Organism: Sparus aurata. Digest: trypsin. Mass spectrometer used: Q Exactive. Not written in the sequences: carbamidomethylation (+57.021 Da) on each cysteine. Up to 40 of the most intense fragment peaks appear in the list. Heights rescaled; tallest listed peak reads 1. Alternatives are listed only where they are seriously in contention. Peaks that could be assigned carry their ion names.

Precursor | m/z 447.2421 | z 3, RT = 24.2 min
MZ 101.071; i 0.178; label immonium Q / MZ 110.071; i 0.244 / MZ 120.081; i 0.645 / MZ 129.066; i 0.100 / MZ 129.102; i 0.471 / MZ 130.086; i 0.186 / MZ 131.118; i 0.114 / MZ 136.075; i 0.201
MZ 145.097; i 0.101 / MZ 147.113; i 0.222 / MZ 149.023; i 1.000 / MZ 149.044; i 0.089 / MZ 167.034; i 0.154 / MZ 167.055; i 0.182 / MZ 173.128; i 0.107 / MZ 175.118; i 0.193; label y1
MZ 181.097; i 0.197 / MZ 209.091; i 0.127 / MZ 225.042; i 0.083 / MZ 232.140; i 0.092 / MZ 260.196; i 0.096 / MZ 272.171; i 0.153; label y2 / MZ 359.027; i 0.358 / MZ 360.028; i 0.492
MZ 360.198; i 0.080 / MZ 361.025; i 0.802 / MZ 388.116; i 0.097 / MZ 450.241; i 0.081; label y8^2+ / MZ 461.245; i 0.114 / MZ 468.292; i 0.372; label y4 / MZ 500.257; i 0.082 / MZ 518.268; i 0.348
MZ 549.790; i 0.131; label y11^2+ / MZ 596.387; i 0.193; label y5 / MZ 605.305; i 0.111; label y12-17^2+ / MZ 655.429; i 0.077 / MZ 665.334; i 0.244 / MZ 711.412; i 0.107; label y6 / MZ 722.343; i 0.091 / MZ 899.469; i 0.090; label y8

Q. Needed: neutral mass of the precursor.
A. Neutral mass: 1338.704 Da; formula: (m/z − 1.00728) × 3.

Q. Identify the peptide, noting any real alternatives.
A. IQGAAGMDKPVPR [99%]

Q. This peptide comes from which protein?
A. Si:dkey-283j8.1 (A0A671X802), residues 5 to 17.

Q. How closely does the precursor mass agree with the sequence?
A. Referenced to the computed m/z of 447.2432, the error is -2.5 ppm.